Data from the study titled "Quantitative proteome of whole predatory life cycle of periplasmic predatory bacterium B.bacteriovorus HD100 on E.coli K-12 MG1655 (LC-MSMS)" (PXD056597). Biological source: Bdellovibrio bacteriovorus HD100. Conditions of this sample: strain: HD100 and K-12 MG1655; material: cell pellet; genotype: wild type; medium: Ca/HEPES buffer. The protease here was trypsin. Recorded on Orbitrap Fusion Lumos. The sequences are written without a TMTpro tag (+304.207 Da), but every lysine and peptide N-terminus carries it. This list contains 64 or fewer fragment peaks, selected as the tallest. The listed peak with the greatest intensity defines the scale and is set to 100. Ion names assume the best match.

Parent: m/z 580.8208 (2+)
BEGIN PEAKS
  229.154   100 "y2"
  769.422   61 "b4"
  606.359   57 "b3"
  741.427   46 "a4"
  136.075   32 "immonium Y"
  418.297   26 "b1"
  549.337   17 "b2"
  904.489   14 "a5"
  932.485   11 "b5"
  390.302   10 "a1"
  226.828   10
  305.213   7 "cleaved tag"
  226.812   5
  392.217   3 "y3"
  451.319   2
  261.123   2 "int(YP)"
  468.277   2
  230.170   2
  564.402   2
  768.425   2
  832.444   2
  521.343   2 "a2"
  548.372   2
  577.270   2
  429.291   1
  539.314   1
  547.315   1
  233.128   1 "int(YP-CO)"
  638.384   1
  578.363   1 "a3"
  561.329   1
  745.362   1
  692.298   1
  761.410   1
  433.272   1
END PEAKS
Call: LMGYYPI (prob. 65%) / LMGYYPL (prob. 30%)